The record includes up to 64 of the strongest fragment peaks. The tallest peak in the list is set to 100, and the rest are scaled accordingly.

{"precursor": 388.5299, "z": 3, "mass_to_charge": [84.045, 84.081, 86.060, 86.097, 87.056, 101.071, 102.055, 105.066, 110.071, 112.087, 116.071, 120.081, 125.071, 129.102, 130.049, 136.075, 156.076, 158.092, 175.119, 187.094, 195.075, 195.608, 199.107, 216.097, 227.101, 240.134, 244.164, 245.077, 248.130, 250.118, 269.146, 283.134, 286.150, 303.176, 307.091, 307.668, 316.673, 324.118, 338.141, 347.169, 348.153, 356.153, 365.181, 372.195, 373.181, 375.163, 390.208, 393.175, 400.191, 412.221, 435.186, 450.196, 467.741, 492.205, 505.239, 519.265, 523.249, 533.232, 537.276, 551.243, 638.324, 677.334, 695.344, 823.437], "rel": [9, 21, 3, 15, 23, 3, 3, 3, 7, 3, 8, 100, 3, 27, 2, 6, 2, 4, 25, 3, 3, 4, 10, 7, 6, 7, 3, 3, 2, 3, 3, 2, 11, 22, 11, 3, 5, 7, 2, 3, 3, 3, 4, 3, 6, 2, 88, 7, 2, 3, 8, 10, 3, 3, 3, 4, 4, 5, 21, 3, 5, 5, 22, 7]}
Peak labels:
175.119: y1+ +R
303.176: y2+ +Q
390.208: y3+ +S
195.608: y3++
537.276: y4+ +F
638.324: y5+ +T
695.344: y6+ +G
823.437: y7+ +K
412.221: y7++
158.092: y1-NH3+
286.150: y2-NH3+
372.195: y3-H2O+
373.181: y3-NH3+
187.094: y3-NH3++
519.265: y4-H2O+
677.334: y6-H2O+
467.741: y8-H2O++
195.075: b2-NH3+
324.118: b3-NH3+
87.056: a1+
199.107: internal PE-CO
216.097: internal SQ
227.101: internal PE
393.175: internal GTFS
84.045: imm. E-H2O
84.081: imm. K-NH3
101.071: imm. Q
102.055: imm. E
112.087: imm. R-NH3
120.081: imm. F
Top hit: NPEKGTFSQR, 0.99
Mods: none | Calculated mass: 1162.5731 Da | Mass error: -4.5 ppm | Cleavages seen: 7 of 9 | Termini: one end was not made by the enzyme | Order not fixed by the main ion series: N1-E3

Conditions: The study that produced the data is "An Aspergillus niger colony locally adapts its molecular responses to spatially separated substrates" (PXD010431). Taxonomy: Aspergillus niger. The sample: extract: tryptic peptides. Proteins were proteolysed with trypsin. Measurements were performed with Q Exactive as the instrument.